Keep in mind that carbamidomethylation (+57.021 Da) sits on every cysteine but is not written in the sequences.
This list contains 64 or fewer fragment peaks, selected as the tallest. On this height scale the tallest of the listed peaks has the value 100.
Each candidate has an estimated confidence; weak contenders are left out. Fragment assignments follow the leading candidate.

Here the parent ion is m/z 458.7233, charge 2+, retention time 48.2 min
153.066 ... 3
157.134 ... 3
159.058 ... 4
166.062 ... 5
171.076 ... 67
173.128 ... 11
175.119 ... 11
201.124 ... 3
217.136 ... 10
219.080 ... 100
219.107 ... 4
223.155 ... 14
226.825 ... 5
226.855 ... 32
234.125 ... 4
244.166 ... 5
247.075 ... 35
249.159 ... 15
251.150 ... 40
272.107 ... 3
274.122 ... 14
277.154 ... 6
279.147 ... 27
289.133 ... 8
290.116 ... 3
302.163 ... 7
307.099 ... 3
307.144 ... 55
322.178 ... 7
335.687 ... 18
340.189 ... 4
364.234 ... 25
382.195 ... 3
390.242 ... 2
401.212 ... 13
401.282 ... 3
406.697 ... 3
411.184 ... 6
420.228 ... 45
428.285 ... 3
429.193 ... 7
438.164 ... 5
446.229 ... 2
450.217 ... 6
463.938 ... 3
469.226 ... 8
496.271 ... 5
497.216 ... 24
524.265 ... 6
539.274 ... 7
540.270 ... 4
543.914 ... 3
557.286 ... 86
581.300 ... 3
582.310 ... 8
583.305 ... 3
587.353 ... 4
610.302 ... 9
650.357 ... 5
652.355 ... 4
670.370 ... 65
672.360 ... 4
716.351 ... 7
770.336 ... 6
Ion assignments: {"307.144": "y2 +CK", "420.228": "y3 +L", "557.286": "y4 +H", "279.147": "y4 2+", "670.370": "y5 +L", "335.687": "y5 2+", "401.212": "y6 2+ +M", "247.075": "b2 +DM", "497.216": "b4 +LH", "610.302": "b5 +L", "770.336": "b6 +C", "289.133": "y2-H2O", "290.116": "y2-NH3", "539.274": "y4-H2O", "219.080": "a2", "469.226": "a4", "582.310": "a5", "223.155": "int(LH-CO)", "251.150": "int(LH)", "274.122": "int(LC)", "364.234": "int(LHL)", "411.184": "int(HLC)", "524.265": "int(LHLC)"}
Suggested sequence: DMLHLCK (very high)
Modified residues: only the fixed ones; Precursor mass error: +1.5 ppm; Intensity explained: 68%; Backbone bonds with an ion: 6 of 6; Observed mass: 915.432 Da; Residues the ladder does not order: none

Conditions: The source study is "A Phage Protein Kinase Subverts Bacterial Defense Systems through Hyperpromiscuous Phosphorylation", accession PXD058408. Sample origin: Escherichia coli. The sample: material: cells. Protease used: trypsin. The experiment used HCD for fragmentation.